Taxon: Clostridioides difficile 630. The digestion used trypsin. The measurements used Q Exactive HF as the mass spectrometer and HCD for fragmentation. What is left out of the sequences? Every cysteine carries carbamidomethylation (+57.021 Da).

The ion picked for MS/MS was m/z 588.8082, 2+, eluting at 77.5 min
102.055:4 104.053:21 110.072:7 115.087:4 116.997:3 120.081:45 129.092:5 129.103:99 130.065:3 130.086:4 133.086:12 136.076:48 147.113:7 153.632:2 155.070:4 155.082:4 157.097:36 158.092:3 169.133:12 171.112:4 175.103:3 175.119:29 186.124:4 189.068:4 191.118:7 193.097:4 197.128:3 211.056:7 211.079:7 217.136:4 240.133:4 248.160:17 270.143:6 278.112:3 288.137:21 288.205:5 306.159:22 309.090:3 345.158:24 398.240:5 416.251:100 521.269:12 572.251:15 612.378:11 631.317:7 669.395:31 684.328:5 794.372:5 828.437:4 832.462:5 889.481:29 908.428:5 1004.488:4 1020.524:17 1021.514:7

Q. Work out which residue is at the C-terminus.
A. K = lysine.

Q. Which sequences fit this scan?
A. (+43.01)-IMGYGPVPATK
Match confidence: high

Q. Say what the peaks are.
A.
  147.113 y1
  248.160 y2
  416.251 y4
  612.378 y6
  669.395 y7
  832.462 y8
  889.481 y9
  1020.524 y10
  157.097 b1
  288.137 b2
  345.158 b3
  130.086 y1-NH3
  398.240 y4-H2O
  129.103 a1
  155.082 internal-GP
  169.133 internal-PV-CO
  189.068 internal-MG
  197.128 internal-PV
  270.143 internal-PAT
  278.112 internal-GYG
  104.053 imm. M
  136.076 imm. Y

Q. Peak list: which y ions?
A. y1, y2, y4, y6, y7, y8, y9 and y10.

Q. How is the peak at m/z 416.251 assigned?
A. m/z: 416.251 | Ion: y4 | Description: the last 4 residues (PATK), charge 1+

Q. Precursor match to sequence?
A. From the calculated m/z, 588.8077, an error of +0.8 ppm follows.

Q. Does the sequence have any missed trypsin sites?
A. None present.